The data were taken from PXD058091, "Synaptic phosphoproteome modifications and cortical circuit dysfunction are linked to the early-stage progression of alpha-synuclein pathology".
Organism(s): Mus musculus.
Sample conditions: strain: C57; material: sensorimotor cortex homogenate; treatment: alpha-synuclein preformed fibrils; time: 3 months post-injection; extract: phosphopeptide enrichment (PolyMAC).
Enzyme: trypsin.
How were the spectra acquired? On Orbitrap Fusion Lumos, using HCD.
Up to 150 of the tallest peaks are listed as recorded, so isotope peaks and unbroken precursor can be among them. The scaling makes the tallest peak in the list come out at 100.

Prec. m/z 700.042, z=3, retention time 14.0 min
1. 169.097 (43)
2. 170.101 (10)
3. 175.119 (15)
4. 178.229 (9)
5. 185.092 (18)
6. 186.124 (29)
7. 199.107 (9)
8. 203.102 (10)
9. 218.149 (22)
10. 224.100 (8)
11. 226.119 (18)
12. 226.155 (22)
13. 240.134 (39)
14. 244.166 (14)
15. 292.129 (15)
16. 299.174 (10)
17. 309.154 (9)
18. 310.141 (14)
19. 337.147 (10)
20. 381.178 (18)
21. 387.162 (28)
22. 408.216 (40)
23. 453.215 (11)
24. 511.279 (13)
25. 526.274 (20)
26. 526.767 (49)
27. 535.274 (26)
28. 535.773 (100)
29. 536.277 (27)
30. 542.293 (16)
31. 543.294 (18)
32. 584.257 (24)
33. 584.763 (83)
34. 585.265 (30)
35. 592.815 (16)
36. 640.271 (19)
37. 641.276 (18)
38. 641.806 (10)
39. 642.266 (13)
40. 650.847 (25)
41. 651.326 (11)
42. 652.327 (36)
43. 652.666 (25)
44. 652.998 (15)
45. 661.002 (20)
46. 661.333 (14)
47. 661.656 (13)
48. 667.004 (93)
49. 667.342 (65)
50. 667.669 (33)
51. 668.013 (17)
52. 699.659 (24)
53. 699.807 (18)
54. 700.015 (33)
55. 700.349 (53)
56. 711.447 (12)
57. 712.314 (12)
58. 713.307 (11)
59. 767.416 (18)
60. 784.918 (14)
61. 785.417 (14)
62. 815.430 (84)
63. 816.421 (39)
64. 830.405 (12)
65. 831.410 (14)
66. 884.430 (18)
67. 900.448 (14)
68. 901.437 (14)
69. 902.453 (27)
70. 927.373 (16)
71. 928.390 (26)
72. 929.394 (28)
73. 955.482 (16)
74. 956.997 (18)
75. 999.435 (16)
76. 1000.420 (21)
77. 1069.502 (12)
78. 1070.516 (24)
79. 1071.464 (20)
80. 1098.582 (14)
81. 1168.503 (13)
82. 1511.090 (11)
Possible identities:
1. GKSASSPKPDTKVPQATAEAK - 90%
PTMs: none; Molecular formula: C89H152N26O32; Share of listed intensity explained: 14%; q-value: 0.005; Organism: Mus musculus; Neutral mass: 2097.104 Da; Order taken from the database: G1-K2, S3-D10, T11-K12, P14-E19, A20-K21
Peak assignments:
mz,ion
169.097,b2-17
170.101,b2-17 iso1
186.124,b2
218.149,y2
408.216,y8^2
592.815,b12^2
815.430,y8
955.482,b10
956.997,y19^2